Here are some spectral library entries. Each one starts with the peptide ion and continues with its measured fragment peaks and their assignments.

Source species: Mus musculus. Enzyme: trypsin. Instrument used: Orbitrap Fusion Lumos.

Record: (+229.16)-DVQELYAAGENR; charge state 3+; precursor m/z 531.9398
101.0706 42 Imm-Q
102.0547 74 Imm-E
110.0710 30
115.0863 28
136.0753 526 Imm-Y
175.1185 100 y1
178.3241 100
197.1280 27
207.1123 71 internal-YA-CO
218.1018 177
230.1696 216 tag ion
235.1071 40 internal-YA
237.1673 73
241.0812 60
246.0966 100
249.0517 54
255.1085 27
256.1286 31
263.1233 54
272.1346 60 y2-NH3
286.6654 37
289.1614 160 y2
345.1965 88 b1
351.1864 57
374.1549 123
376.2750 272
399.3159 33
403.0911 29
416.2699 35 a2
418.2039 35 y3
419.7359 91
433.7332 44
444.2648 215 b2
447.3119 150
458.1983 36 y4-NH3
461.2912 94
468.2442 49
473.3276 216
475.2251 314 y4
477.2492 42
505.3173 75
506.2804 165
515.3489 36
529.2360 30 y5-NH3
544.3643 42
546.2620 446 y5
572.3233 312 b3
576.3544 132
617.2993 493 y6
618.4017 66
636.3912 27
637.3943 43
673.3710 120 a4
678.3756 27
689.4380 54
690.4412 122
701.3657 999 b4
746.4599 40
776.3522 49
780.3621 400 y7
786.4551 71 a5
814.4495 478 b5
893.4458 32 y8
977.5110 39 b6
ID confidence: 0.99

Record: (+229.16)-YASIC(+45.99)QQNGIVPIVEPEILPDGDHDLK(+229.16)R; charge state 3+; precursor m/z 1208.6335
110.0710 78 Imm-H
138.0545 106
172.0711 83 internal-NG
175.1184 153 y1
178.3254 242
183.1486 318 internal-PI-CO
197.1279 86 internal-VP
199.1070 78 internal-EP-CO
211.1435 315 internal-PI
227.1021 274 internal-EP
230.1696 495 tag ion
243.1084 82 internal-QN
257.1238 89 internal-QQ
278.0623 159 internal-C(+45.99)Q
285.1550 98 internal-NGI
300.1299 80 internal-QNG
310.2120 309 internal-IVP
323.2338 81 y3++
340.1862 212 internal-PEI
365.2378 88 a1
376.2752 153
393.2332 206 b1
407.1947 97
439.2544 189 internal-PIVE
449.2762 421 y5++
464.2699 258 b2
533.2919 75 b3-H2O
535.3003 341 y7++
551.3018 529 b3
592.2748 120
612.2719 146
620.7857 999
636.3912 148 a4
641.3403 225 y9++
645.4602 543 y3
646.3749 182 b4-H2O
654.8198 92
664.3860 906 b4
813.3828 493 b5
867.4722 224 y13++
880.5206 96 y5-NH3
897.5455 720 y5
913.4466 138 a6
941.4404 587 b6
958.4675 112
1069.4999 371 b7
1069.5935 809 y7
1086.5956 88 y17++
1087.0968 198 y17++ M+1
1183.5427 256 b8
1223.5386 106 b9-NH3
1240.5638 819 b9
1264.6509 140 y9-NH3
1281.6730 672 y9
1325.6531 230 a10
1336.6213 118 b10-NH3
1353.6471 605 b10
1394.7566 176 y10
1452.7151 436 b11
1507.8422 76 y11
1716.9270 80
1733.9335 492 y13
1862.9769 78 y14
1962.0502 90 y15
ID confidence: 0.99

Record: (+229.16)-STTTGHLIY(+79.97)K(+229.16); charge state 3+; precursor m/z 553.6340
110.0709 964 Imm-H
155.0921 275
167.0922 62
175.1184 50
178.3218 184
183.1485 106
199.1797 109
211.1434 86
221.1026 43
227.1018 72
230.1694 321 tag ion
248.1136 45
249.0974 174
262.1501 100
266.1239 201
292.6651 57
324.1544 60
340.1859 62
355.6959 58
366.6972 102 y3++
376.2746 251 y1
393.7179 542
405.2243 47
407.7155 746 b6++
423.2390 130 y4++
439.2738 58
445.2864 60
450.2596 48
464.2572 211 b7++
469.7457 89
491.7685 74 y5++
513.2581 95
518.2725 39
519.2584 39
519.2960 86 b3
520.7987 41 b8++
520.9786 46 p-H3PO4+++
521.3008 55
526.3359 44
527.3129 60
528.2636 189
539.3376 105
547.9628 62 p-NH3+++
592.3492 40 a4
619.3040 682 y2
620.3445 154 b4
633.2496 46
633.3387 66
642.8161 57
649.3255 39
652.4217 82
659.3544 71 b5-H2O
677.3654 999 b5
682.8479 194
688.8478 101
697.8534 279
710.3845 63
711.3871 112
732.3879 670 y3
742.3752 48
751.3849 76
786.4297 107 a6
814.4238 194 b6
845.4717 346 y4
ID confidence: 0.99

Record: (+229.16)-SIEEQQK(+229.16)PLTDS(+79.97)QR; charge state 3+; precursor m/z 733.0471
139.0864 14
169.0969 15
173.1494 15
175.1187 41 y1
178.3226 83
199.1076 14
227.1025 17
230.1699 123 tag ion
248.1805 14
303.1775 36 y2
324.1068 24
337.2078 38
372.1988 27 y3-H3PO4
376.2755 57
447.3125 51
482.2472 22
496.2441 14
505.2972 23
505.7987 24
531.2353 20
544.7320 17
551.2963 35
554.3259 19
559.3287 21 b3
564.2891 16
574.3033 28
576.3558 33
637.3798 36
644.2556 33
651.3769 105 b7++
662.2663 19
673.4080 104
683.8895 15
685.7144 22
688.3758 22 b4
694.3826 49
700.0540 16
700.3878 999 p-H3PO4+++
706.3926 81 y10-H3PO4++
723.9135 180
744.4438 15
745.4477 16
756.4446 21 b9++
770.9163 15 y11-H3PO4++
798.4100 63
806.9680 15 b10++
816.4253 15 b5
864.4825 41 b11++
893.4279 15
894.4290 17
898.9916 26 b12-H3PO4++
912.5339 29
913.5372 35
935.4965 35
961.5135 14
962.5073 16
963.0118 26
971.0153 40
971.5146 117
991.4024 24
992.4047 27
1009.5863 18
1010.5922 19
1073.5410 20
ID confidence: 0.98